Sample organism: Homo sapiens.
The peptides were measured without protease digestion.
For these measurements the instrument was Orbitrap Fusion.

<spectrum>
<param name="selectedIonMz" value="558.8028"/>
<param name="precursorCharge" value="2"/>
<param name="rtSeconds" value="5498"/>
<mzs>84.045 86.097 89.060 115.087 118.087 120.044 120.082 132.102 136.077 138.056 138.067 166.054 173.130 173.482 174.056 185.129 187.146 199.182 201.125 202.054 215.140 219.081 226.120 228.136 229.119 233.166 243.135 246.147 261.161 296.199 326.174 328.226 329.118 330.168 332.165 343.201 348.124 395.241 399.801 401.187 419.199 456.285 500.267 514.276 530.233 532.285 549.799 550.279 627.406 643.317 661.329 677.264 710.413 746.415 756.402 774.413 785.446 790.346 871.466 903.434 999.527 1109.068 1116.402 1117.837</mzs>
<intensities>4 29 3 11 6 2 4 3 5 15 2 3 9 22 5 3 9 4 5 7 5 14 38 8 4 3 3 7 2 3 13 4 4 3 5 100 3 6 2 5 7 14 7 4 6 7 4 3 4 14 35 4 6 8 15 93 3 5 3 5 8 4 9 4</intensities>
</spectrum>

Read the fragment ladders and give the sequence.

A neutral mass of 1115.591 Da follows from the precursor at m/z 558.8028 with charge 2+.

y ladder, starting at 19.018 for water plus a proton, read from the C-terminus:
y1 118.087: +99.069 = V
y2 246.147: +128.060 = Q
y3 343.201: +97.054 = P
y4 456.285: +113.084 = L/I
y? 785.446: +329.161 = a gap that this step does not resolve
Gap between the last y ion and the whole peptide (MH+): 331.15 = a gap that this step does not resolve

In the b series, reading runs from the N-terminus and begins at a proton (1.007):
b2 219.081: +218.074 = maybe A + M(+15.99), or M + S; order not shown
b3 332.165: +113.084 = L/I
b4 419.199: +87.034 = S
b5 532.285: +113.086 = L/I
b6 661.329: +129.044 = E
b7 774.413: +113.084 = L/I
b8 871.466: +97.053 = P
b9 999.527: +128.061 = Q
Delta (MH+ - H2O - last b): 99.06 = V

The steps fix [gap 218.074]LSLELPQV, where a mass stands for residues that they leave open. L is written for L/I.

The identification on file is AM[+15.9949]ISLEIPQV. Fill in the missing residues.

218.074 Da is AM[+15.9949], whose residues add up to 218.073.
Whole peptide: calculated 1115.590 Da, measured 1115.591.

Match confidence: 99%
Ion assignments:
* 343.201 = y(3)
* 774.413 = b(7)
* 226.120 = int. PQ
* 661.329 = b(6)
* 86.097 = immonium L/I
* 756.402 = b(7)-H2O
* 643.317 = b(6)-H2O
* 456.285 = y(4)
* 219.081 = b(2)
* 326.174 = y(3)-NH3
* 173.130 = int. IS-CO
* 228.136 = y(2)-H2O
* 999.527 = b(9)
* 746.415 = a(7)
* 246.147 = y(2)
* 419.199 = b(4)
* 532.285 = b(5)
* 710.413 = b(7)-CH4SO
* 118.087 = y(1)
* 201.125 = int. IS
* 401.187 = b(4)-H2O
* 332.165 = b(3)
* 215.140 = int. LE-CO
* 84.045 = immonium E-H2O
* 229.119 = y(2)-NH3
* 514.276 = b(5)-H2O
* 549.799 = precursor-H2O²⁺
* 785.446 = y(7)
* 871.466 = b(8)
* 330.168 = int. SLE
* 243.135 = int. LE